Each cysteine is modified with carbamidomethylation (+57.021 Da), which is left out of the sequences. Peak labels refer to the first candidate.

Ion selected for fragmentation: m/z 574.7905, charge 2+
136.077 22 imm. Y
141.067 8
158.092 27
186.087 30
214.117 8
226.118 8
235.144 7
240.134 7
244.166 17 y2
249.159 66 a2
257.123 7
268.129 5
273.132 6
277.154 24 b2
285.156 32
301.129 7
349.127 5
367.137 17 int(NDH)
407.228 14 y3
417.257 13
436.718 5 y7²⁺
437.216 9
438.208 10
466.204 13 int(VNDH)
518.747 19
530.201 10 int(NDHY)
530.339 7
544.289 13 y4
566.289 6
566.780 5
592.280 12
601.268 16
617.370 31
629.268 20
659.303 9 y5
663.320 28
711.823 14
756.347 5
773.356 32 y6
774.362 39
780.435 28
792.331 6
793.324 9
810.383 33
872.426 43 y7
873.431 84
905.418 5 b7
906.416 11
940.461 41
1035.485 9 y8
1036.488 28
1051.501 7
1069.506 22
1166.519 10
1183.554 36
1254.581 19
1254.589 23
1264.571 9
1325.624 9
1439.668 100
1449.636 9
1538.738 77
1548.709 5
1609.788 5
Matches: {"LYVNDHYPK": "very strong"}
Monoisotopic mass: 1147.5662 Da
Intensity explained: 24%
Backbone bonds with an ion: 7 of 8
Protein: F-actin-capping protein subunit alpha (CAPZA3, A0A8D0M9B4)
Protein positions: 127-135
Species: Sus scrofa
Precursor neutral mass: 1147.566 Da
Order not shown by the fragments: P8-K9

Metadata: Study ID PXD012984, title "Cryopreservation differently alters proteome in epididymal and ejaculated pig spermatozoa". The analysed material came from Sus scrofa domesticus. Experimental condition: material: spermatozoa. The protease here was trypsin. The spectra were recorded on TripleTOF 5600.